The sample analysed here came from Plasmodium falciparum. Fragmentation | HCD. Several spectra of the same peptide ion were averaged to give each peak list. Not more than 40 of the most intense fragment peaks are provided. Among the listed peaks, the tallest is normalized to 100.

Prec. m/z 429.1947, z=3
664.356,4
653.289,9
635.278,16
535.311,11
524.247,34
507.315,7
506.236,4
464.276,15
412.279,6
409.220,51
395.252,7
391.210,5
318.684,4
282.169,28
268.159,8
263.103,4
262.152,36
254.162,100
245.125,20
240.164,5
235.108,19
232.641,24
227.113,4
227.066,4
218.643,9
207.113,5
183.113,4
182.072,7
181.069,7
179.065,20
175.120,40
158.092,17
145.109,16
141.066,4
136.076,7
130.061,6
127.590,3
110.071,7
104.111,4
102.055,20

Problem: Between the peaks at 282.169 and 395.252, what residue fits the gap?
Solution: Peak-to-peak difference 113.083; matches leucine or isoleucine (L/I), residue mass 113.084.

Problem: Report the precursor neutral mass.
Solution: (m/z − 1.00728) × 3 = 1284.562 Da.

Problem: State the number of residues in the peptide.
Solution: Residue count: 9.

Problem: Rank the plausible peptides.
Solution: [iTRAQ4plex]-HLS[Phospho]AEDFSR, high

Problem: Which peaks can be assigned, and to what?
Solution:
102.055	Imm-E
110.071	Imm-H
145.109	whole tag
158.092	y1-NH3
175.120	y1
207.113	int. FS-CO
232.641	b3-H3PO4++
235.108	int. FS
245.125	y2-NH3
262.152	y2
263.103	int. DF
268.159	b4-H3PO4++
282.169	b1
391.210	y3-H2O
395.252	b2
409.220	y3
464.276	b3-H3PO4
506.236	y4-H2O
524.247	y4
535.311	b4-H3PO4
635.278	y5-H2O
653.289	y5
664.356	b5-H3PO4

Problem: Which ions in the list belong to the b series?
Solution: b1 and b2.

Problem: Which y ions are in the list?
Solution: y1, y2, y3, y4 and y5.